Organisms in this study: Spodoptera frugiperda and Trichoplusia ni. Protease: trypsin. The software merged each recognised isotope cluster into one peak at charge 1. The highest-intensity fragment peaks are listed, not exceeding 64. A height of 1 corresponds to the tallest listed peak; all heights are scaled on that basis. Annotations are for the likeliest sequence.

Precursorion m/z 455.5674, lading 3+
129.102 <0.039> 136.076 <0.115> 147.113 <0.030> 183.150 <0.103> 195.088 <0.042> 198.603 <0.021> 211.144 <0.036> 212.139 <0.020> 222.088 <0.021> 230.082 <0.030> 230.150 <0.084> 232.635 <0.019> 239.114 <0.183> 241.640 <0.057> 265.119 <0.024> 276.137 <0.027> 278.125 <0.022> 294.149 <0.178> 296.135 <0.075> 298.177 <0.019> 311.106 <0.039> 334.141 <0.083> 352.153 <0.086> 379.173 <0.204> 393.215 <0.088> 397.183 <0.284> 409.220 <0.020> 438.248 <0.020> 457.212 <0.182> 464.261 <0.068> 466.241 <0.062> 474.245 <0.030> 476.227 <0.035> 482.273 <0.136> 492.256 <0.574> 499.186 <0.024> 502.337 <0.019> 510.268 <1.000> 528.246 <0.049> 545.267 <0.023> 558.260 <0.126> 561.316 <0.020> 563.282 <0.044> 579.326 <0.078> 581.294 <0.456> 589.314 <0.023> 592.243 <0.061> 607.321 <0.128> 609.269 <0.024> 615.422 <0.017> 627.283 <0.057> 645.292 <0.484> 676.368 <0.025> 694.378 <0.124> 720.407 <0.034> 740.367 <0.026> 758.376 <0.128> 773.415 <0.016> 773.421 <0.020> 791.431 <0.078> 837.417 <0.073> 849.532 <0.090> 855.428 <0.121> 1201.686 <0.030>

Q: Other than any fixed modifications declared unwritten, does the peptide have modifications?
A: Yes: oxidation on M11.

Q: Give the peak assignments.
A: 147.11 -> y1; 294.15 -> y2; 457.21 -> y3; 558.26 -> y4; 645.29 -> y5; 758.38 -> y6; 855.43 -> y7; 239.11 -> b2; 296.14 -> b3; 397.18 -> b4; 510.27 -> b5; 607.32 -> b6; 720.41 -> b7; 129.10 -> y1-18; 230.15 -> y2-64; 276.14 -> y2-18; 393.22 -> y3-64; 581.29 -> y5-64; 627.28 -> y5-18; 694.38 -> y6-64; 740.37 -> y6-18; 791.43 -> y7-64; 837.42 -> y7-18; 278.13 -> b3-18; 379.17 -> b4-18; 492.26 -> b5-18; 589.31 -> b6-18; 482.27 -> a5; 579.33 -> a6; 183.15 -> int. IP-28; 195.09 -> int. HG; 211.14 -> int. IP; 265.12 -> int. TY; 298.18 -> int. PLS; 311.11 -> int. YM(ox); 334.14 -> int. STY-18; 352.15 -> int. STY; 409.22 -> int. HGTI; 499.19 -> int. STYM(ox); 136.08 -> imm. Y

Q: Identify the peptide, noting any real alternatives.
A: THGTIPLSTYM(ox)K, high

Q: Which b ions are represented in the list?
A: b2, b3, b4, b5, b6 and b7.

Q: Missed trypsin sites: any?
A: No missed sites.

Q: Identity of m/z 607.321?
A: m/z: 607.321 | Ion: b6 | Description: the first 6 residues (THGTIP), charge 1+